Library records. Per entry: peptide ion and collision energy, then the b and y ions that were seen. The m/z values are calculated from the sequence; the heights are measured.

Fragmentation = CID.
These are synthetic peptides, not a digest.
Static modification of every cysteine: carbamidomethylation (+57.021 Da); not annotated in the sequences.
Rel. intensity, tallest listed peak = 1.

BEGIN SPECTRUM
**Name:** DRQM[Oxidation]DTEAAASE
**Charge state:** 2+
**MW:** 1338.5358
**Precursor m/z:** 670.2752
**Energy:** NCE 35
[235.09, 0.55] "y(2)" | [306.13, 0.09] "y(3)" | [446.68, 0.05] "b(7)++" | [448.20, 0.23] "y(5)" | [482.20, 0.14] "b(8)++" | [517.71, 0.32] "b(9)++" | [547.23, 0.68] "b(4)" | [553.23, 1.00] "b(10)++" | [596.75, 0.91] "b(11)++" | [612.76, 0.14] "y(11)++" |
[793.32, 0.05] "y(8)" | [892.35, 0.09] "b(7)" | [963.38, 0.32] "b(8)" | [1034.42, 0.73] "b(9)" | [1105.46, 0.77] "b(10)" | [1192.49, 0.05] "b(11)"
END SPECTRUM

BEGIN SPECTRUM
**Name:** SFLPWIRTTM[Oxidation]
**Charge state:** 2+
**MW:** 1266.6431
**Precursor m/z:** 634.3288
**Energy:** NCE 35
[235.11, 0.15] "b(2)" | [267.10, 0.01] "y(2)" | [348.19, 0.16] "b(3)" | [445.24, 0.02] "b(4)" | [460.74, 1.00] "y(7)++" | [517.28, 0.42] "y(8)++" | [524.25, 0.13] "y(4)" | [551.81, 0.01] "b(9)++" | [590.81, 0.02] "y(9)++" | [744.41, 0.08] "b(6)" |
[823.41, 0.04] "y(6)" | [900.51, 0.02] "b(7)" | [920.47, 0.70] "y(7)" | [1001.56, 0.02] "b(8)" | [1033.55, 0.03] "y(8)" | [1102.60, 0.04] "b(9)"
END SPECTRUM

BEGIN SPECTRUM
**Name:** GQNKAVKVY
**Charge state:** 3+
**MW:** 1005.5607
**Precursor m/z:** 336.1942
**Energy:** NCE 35
[182.08, 0.26] "y(1)" | [186.09, 0.20] "b(2)" | [214.62, 0.11] "b(4)++" | [250.13, 0.28] "b(5)++" | [254.66, 0.15] "y(4)++" | [281.15, 0.06] "y(2)" | [290.18, 0.17] "y(5)++" | [300.13, 0.09] "b(3)" | [354.23, 0.06] "y(6)++" | [409.24, 0.28] "y(3)" |
[411.25, 1.00] "y(7)++" | [413.25, 0.32] "b(8)++" | [428.23, 0.08] "b(4)" | [475.28, 0.03] "y(8)++" | [499.26, 0.06] "b(5)" | [508.31, 0.68] "y(4)" | [579.35, 0.14] "y(5)" | [598.33, 0.02] "b(6)"
END SPECTRUM

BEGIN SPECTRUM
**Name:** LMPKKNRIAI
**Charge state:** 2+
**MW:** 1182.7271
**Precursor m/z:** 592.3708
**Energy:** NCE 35
[203.14, 0.03] "y(2)" | [316.22, 0.02] "y(3)" | [434.76, 0.12] "b(7)++" | [470.28, 0.04] "b(4)" | [472.32, 0.03] "y(4)" | [491.30, 0.20] "b(8)++" | [526.82, 1.00] "b(9)++" | [535.83, 0.08] "y(9)++" | [712.42, 0.02] "b(6)" | [868.52, 0.10] "b(7)" |
[939.61, 0.02] "y(8)" | [981.60, 0.16] "b(8)" | [1052.64, 0.06] "b(9)"
END SPECTRUM

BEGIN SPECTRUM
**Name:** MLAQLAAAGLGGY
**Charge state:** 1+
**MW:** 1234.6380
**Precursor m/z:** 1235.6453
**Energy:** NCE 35
[444.23, 0.01] "b(4)" | [466.23, 0.01] "y(5)" | [537.27, 0.02] "y(6)" | [557.31, 0.03] "b(5)" | [608.30, 0.13] "y(7)" | [628.35, 0.10] "b(6)" | [679.34, 0.10] "y(8)" | [699.39, 0.20] "b(7)" | [770.42, 0.38] "b(8)" | [792.43, 0.09] "y(9)" |
[827.44, 0.43] "b(9)" | [920.48, 0.04] "y(10)" | [940.53, 1.00] "b(10)" | [991.52, 0.06] "y(11)" | [997.55, 0.50] "b(11)" | [1054.57, 0.55] "b(12)" | [1104.60, 0.02] "y(12)"
END SPECTRUM

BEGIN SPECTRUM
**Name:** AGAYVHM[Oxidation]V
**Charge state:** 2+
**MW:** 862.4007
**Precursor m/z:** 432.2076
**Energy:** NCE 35
[129.07, 0.06] "b(2)" | [200.10, 0.23] "b(3)" | [265.12, 0.05] "y(2)" | [332.66, 0.06] "y(5)++" | [363.17, 0.32] "b(4)" | [368.18, 0.62] "y(6)++" | [373.67, 0.09] "b(7)++" | [396.69, 0.15] "y(7)++" | [402.18, 0.46] "y(3)" | [462.23, 0.17] "b(5)" |
[501.25, 1.00] "y(4)" | [599.29, 0.04] "b(6)" | [664.31, 0.70] "y(5)" | [735.35, 0.28] "y(6)" | [746.33, 0.04] "b(7)" | [792.37, 0.11] "y(7)"
END SPECTRUM

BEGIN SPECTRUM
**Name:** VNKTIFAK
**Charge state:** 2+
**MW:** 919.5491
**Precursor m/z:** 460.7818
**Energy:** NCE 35
[147.11, 0.10] "y(1)" | [214.12, 0.17] "b(2)" | [218.15, 0.07] "y(2)" | [342.21, 0.06] "b(3)" | [354.23, 0.15] "y(6)++" | [365.22, 0.17] "y(3)" | [387.73, 0.02] "b(7)++" | [411.25, 1.00] "y(7)++" | [443.26, 0.52] "b(4)" | [478.30, 0.14] "y(4)" |
[556.35, 0.06] "b(5)" | [579.35, 0.77] "y(5)" | [703.41, 0.07] "b(6)" | [707.45, 0.79] "y(6)" | [774.45, 0.16] "b(7)" | [821.49, 0.12] "y(7)"
END SPECTRUM

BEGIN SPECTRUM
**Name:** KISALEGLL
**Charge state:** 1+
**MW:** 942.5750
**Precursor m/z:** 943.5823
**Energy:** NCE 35
[400.26, 0.01] "b(4)" | [513.34, 0.09] "b(5)" | [642.38, 0.22] "b(6)" | [699.40, 0.11] "b(7)" | [702.40, 0.02] "y(7)" | [812.49, 1.00] "b(8)" | [815.49, 0.02] "y(8)"
END SPECTRUM

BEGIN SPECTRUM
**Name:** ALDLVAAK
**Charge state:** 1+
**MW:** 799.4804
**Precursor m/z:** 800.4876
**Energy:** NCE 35
[289.19, 0.57] "y(3)" | [300.16, 0.62] "b(3)" | [388.26, 0.37] "y(4)" | [413.24, 0.45] "b(4)" | [501.34, 1.00] "y(5)" | [512.31, 0.60] "b(5)" | [583.34, 0.90] "b(6)" | [616.37, 0.29] "y(6)" | [654.38, 0.59] "b(7)" | [729.45, 0.04] "y(7)"
END SPECTRUM

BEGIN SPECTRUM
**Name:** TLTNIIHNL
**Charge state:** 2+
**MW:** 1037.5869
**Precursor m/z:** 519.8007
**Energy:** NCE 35
[215.14, 0.12] "b(2)" | [246.14, 0.04] "y(2)" | [248.65, 0.04] "y(4)++" | [316.19, 0.04] "b(3)" | [383.20, 0.15] "y(3)" | [397.23, 0.06] "b(7)++" | [412.73, 0.10] "y(7)++" | [430.23, 0.04] "b(4)" | [454.25, 1.00] "b(8)++" | [469.28, 0.06] "y(8)++" |
[496.29, 0.52] "y(4)" | [543.31, 0.08] "b(5)" | [609.37, 0.04] "y(5)" | [656.40, 0.06] "b(6)" | [723.41, 0.06] "y(6)" | [793.46, 0.12] "b(7)" | [824.46, 0.42] "y(7)" | [907.50, 0.10] "b(8)"
END SPECTRUM